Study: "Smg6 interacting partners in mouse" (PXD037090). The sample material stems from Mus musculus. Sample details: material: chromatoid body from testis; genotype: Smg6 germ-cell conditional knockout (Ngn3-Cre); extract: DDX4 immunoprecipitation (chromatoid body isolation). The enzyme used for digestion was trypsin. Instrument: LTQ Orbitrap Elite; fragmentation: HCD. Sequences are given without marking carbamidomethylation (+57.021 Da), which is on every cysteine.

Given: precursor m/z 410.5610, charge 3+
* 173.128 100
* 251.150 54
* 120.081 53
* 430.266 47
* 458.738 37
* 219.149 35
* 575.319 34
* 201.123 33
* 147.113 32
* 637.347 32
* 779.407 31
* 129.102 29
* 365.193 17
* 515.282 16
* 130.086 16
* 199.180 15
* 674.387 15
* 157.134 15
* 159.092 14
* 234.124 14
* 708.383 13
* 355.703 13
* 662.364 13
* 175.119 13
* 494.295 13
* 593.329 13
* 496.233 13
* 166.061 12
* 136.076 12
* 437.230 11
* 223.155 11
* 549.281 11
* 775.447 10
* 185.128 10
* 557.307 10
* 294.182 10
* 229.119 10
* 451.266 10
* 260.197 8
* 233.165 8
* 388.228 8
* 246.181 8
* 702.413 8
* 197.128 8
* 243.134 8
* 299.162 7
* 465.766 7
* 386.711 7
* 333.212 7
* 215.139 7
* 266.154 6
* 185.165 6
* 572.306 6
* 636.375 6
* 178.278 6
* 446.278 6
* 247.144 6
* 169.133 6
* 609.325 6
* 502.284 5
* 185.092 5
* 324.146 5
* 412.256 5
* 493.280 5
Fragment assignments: y1 at 147.113, y2 at 246.181, y3 at 333.212, y4 at 430.266, y5 at 593.329, y6 at 779.407, y7 2+ at 458.738, y8 2+ at 515.282, b2 at 201.123, b4 at 451.266, b5 at 637.347, y1-H2O at 129.102, y1-NH3 at 130.086, y4-H2O at 412.256, y5-H2O at 575.319, a2 at 173.128, internal PS at 185.092, internal LH-CO at 223.155, internal LH at 251.150, internal HW at 324.146, internal LHW at 437.230, imm Y at 136.076, imm W at 159.092
Interpretation: SLLHWYPSVK [confident]
Mods: none
Elemental formula: C60H88N14O14
Calculated mass: 1228.6604 Da
Precursor mass error: +0.6 ppm
Matched intensity: 55%
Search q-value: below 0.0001